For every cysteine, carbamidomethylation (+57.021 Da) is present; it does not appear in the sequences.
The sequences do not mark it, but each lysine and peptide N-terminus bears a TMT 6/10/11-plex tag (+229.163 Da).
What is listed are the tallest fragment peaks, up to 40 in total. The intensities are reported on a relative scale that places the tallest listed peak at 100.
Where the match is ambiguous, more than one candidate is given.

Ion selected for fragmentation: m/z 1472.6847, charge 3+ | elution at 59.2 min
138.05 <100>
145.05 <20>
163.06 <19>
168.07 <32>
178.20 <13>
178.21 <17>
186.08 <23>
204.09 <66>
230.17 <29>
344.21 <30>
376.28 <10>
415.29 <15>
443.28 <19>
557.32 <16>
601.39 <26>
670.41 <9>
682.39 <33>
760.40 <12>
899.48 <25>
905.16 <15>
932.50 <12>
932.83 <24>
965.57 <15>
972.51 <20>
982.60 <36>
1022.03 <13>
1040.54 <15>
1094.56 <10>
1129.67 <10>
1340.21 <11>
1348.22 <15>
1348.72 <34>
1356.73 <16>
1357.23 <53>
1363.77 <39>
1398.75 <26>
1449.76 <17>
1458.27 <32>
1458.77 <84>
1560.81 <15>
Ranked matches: unidentified

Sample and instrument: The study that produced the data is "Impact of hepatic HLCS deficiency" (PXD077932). Sample from Mus musculus. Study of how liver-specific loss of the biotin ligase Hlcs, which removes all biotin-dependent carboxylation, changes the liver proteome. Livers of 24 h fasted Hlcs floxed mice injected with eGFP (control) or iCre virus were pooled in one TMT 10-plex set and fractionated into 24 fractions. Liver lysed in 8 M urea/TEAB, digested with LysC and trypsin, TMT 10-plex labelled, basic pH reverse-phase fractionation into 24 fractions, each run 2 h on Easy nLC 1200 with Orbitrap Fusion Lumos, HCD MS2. Proteins were proteolysed with trypsin. Acquired on Orbitrap Fusion Lumos with HCD.